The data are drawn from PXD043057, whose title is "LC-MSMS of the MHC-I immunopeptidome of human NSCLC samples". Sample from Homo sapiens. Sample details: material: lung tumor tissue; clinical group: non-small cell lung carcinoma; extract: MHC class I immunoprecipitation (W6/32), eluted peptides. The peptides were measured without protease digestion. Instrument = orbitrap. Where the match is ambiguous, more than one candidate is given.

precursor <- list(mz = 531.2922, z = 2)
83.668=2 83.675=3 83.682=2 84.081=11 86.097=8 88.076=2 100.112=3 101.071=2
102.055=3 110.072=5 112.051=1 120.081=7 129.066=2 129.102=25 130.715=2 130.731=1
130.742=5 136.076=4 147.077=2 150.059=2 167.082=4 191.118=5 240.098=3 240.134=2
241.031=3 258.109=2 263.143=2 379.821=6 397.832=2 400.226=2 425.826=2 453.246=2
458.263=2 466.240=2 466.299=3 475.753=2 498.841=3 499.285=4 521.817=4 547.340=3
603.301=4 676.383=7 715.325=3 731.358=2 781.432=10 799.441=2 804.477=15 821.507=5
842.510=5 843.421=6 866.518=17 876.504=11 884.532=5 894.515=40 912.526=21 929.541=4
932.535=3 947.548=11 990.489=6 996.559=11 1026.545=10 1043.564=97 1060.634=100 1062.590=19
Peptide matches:
1) EQKERKIM [secure]
Modified residues: none
Bond coverage: 6 of 7
From protein: Splicing factor 3B subunit 1 (SF3B1, O75533)
Order not fixed by the main ion series: R5-K6
Fragment matches: y1 at 150.059 | y2 at 263.143 | y4 at 547.340 | y5 at 676.383 | y6 at 804.477 | y7 at 932.535 | b2 at 258.109 | b6 at 799.441 | b6^2 at 400.226 | b7 at 912.526 | y7-NH3^2 at 458.263 | b2-H2O at 240.098 | b6-H2O at 781.432 | b7-H2O at 894.515 | a1 at 102.055 | a7 at 884.532 | imm K-NH3 at 84.081 | imm L/I at 86.097 | imm Q at 101.071